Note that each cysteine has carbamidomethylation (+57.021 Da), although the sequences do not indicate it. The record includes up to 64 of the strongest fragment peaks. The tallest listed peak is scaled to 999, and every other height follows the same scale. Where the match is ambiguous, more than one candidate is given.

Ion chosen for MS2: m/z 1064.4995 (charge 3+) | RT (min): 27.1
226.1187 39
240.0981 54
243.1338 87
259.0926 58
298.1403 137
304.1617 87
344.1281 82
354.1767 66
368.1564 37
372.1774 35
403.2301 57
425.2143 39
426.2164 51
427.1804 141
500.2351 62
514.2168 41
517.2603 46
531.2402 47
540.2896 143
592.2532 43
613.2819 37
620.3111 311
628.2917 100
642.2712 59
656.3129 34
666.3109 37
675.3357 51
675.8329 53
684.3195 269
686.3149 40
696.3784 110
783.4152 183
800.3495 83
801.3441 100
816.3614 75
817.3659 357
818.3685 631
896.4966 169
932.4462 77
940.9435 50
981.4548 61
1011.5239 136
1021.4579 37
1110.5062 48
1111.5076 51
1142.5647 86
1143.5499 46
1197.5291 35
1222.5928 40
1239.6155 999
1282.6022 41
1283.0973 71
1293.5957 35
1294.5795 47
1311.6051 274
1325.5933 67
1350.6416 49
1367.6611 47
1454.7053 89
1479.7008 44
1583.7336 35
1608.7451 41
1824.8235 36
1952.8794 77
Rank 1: LEEQQPKEEEAPAEESQPMDLSGVHVER - 0.99
Modified residues: none
Elemental formula: C133H211N37O52S
Mass error: +1.3 ppm
Explained intensity: 69%
Cleavages seen: 18 of 27
Protein's organism: Myxococcus xanthus
Neutral mass: 3190.477 Da
Fragment matches: 226.1187 is QP internal | 243.1338 is b2+ | 259.0926 is EE internal | 298.1403 is EAP internal | 304.1617 is y2+ | 344.1281 is PMD internal | 354.1767 is QQP internal | 372.1774 is b3+ | 403.2301 is y3+ | 427.1804 is EEAP internal | 500.2351 is b4+ | 514.2168 is PAEES internal | 540.2896 is y4+ | 613.2819 is PKEEE internal | 620.3111 is y11++ | 628.2917 is b5+ | 642.2712 is PAEESQ internal | 656.3129 is b11++ | 675.3357 is y12-H2O++ | 675.8329 is y12-NH3++ | 684.3195 is PKEEEA internal | 696.3784 is y6+ | 783.4152 is y7+ | 896.4966 is y8+ | 940.9435 is y17++ | 1011.5239 is y9+ | 1142.5647 is y10+ | 1222.5928 is y11-NH3+ | 1239.6155 is y11+ | 1282.6022 is y23++ | 1283.0973 is y23++ isotope | 1293.5957 is b11-H2O+ | 1294.5795 is b11-NH3+ | 1311.6051 is b11+ | 1350.6416 is y12-NH3+ | 1367.6611 is y12+ | 1454.7053 is y13+ | 1479.7008 is b13+ | 1583.7336 is y14+ | 1608.7451 is b14+ | 1824.8235 is b16+ | 1952.8794 is b17+

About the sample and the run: Species: Myxococcus xanthus DK 1622. Sample details: strain: DK1622 derivative. Proteolysis was carried out with trypsin. Spectra were acquired on Q Exactive.